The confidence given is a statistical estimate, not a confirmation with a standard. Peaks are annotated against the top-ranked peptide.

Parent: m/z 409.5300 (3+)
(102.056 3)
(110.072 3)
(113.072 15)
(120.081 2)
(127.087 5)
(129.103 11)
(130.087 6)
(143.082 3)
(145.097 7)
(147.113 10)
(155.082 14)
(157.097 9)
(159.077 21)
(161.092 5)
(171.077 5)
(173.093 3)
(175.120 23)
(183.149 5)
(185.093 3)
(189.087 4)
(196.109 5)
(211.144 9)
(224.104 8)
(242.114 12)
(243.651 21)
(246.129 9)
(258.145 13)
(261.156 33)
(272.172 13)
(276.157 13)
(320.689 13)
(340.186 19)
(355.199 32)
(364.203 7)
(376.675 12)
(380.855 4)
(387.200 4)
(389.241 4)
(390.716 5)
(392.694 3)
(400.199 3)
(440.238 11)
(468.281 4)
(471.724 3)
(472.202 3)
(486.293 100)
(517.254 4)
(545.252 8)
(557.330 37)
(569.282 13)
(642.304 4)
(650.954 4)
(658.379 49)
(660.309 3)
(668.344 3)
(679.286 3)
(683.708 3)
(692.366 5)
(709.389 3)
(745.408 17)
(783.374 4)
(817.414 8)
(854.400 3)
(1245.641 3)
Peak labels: y1 +R 175.120 | y3 +QH 440.238 | y4 +E 569.282 | y5 +V 668.344 | y6 +D 783.374 | b2 +SP 185.093 | a2 157.097 | a3 258.145 | imm. E 102.056 | imm. H 110.072
Peptide: SPTSADVEQHR (probable, 90%)
PTMs: none
Formula: C49H79N17O20
Precursor mass error: -0.5 ppm
Intensity explained: 12%
Cleavages seen: 6 of 10
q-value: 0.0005
Another precursor seems to contribute: ASTAPLEK (2+), giving y1 147.113 | b2 159.077 | y2 276.157 | y3 389.241 | y4 486.293 | y5 557.330 | y6 658.379 | y7 745.408

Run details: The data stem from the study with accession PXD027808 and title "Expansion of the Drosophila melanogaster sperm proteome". The analysed material came from Drosophila melanogaster. The sample: strain: w1118; material: sperm from seminal vesicles; time: 7 days old; medium: cornmeal medium. The protein sample was treated with trypsin for digestion. Instrument of acquisition: Q Exactive.